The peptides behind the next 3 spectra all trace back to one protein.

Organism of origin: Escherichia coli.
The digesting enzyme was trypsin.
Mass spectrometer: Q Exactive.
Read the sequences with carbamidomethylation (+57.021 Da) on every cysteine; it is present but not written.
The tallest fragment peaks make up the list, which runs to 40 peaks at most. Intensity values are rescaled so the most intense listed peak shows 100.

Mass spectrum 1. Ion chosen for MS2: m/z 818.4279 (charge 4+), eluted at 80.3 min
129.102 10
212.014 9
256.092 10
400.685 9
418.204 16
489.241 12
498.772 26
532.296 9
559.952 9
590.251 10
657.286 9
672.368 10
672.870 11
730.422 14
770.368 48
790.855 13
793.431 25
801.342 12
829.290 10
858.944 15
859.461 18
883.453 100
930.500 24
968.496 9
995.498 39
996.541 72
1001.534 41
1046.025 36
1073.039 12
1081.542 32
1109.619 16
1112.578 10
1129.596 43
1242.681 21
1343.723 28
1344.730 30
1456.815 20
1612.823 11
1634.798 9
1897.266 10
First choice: DSGGKPDIILIATGSEMEITLQAAEKLAGEGR (0.99)
Explained peaks:
- 418.204: y4
- 489.241: y5
- 730.422: y7
- 859.461: y8
- 930.500: y9
- 1001.534: y10
- 1129.596: y11
- 1242.681: y12
- 1343.723: y13
- 672.368: y13^2+
- 1456.815: y14
- 793.431: y15^2+
- 858.944: y16^2+
- 995.498: y19^2+
- 1046.025: y20^2+
- 1081.542: y21^2+
- 657.286: b7
- 770.368: b8
- 883.453: b9
- 996.541: b10
- 498.772: b10^2+
- 1109.619: b11
- 1112.578: y11-17
- 672.870: y13^2+ M+1
- 1344.730: y13 M+1

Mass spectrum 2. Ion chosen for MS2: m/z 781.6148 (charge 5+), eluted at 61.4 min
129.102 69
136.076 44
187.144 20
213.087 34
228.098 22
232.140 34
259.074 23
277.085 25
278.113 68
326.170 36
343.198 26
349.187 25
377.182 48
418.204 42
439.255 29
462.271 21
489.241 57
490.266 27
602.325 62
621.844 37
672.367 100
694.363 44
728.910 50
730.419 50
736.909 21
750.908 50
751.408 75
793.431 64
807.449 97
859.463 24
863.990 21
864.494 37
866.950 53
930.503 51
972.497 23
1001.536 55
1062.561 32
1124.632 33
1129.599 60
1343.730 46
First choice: GGYVLKDSGGKPDIILIATGSEM[+15.9949]EITLQAAEKLAGEGR (0.99)
Explained peaks:
- 232.140: y2
- 418.204: y4
- 489.241: y5
- 602.325: y6
- 730.419: y7
- 859.463: y8
- 930.503: y9
- 1001.536: y10
- 1129.599: y11
- 621.844: y12^2+
- 1343.730: y13
- 672.367: y13^2+
- 728.910: y14^2+
- 793.431: y15^2+
- 866.950: y16^2+
- 278.113: b3
- 377.182: b4
- 490.266: b5
- 1062.561: b11
- 694.363: b14^2+
- 750.908: b15^2+
- 807.449: b16^2+
- 863.990: b17^2+
- 349.187: a4
- 462.271: a5
- 213.087: int PD
- 259.074: int EM[+15.9949]-18
- 277.085: int EM[+15.9949]
- 326.170: int PDI
- 343.198: int TLQ
- 439.255: int PDII
- 136.076: imm Y
- 751.408: b15^2+ M+1
- 864.494: b17^2+ M+1

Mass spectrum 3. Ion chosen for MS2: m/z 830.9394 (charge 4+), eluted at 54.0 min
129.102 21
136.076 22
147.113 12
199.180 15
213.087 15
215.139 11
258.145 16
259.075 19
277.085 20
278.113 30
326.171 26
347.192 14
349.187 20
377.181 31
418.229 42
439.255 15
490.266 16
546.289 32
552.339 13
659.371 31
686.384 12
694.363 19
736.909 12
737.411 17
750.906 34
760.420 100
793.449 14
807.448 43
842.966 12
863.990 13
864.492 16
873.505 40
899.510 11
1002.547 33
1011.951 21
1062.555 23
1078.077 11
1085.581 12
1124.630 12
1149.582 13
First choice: GGYVLKDSGGKPDIILIATGSEM[+15.9949]EITLQAAEK (0.99)
Explained peaks:
- 147.113: y1
- 347.192: y3
- 418.229: y4
- 546.289: y5
- 659.371: y6
- 760.420: y7
- 873.505: y8
- 1002.547: y9
- 1149.582: y10
- 278.113: b3
- 377.181: b4
- 490.266: b5
- 1062.555: b11
- 694.363: b14^2+
- 750.906: b15^2+
- 807.448: b16^2+
- 863.990: b17^2+
- 899.510: b18^2+
- 129.102: y1-18
- 258.145: y2-18
- 1085.581: y10-64
- 349.187: a4
- 213.087: int PD
- 215.139: int IT
- 259.075: int EM[+15.9949]-18
- 277.085: int EM[+15.9949]
- 326.171: int PDI
- 439.255: int PDII
- 552.339: int PDIIL
- 136.076: imm Y
- 864.492: b17^2+ M+1

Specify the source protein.
Transketolase 2 (tktB, P33570).

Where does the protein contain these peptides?
GGYVLKDSGGKPDIILIATGSEMEITLQAAEK (538-569), GGYVLKDSGGKPDIILIATGSEMEITLQAAEKLAGEGR (538-575), DSGGKPDIILIATGSEMEITLQAAEKLAGEGR (544-575).

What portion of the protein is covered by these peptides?
38 of 667 residues covered (6%).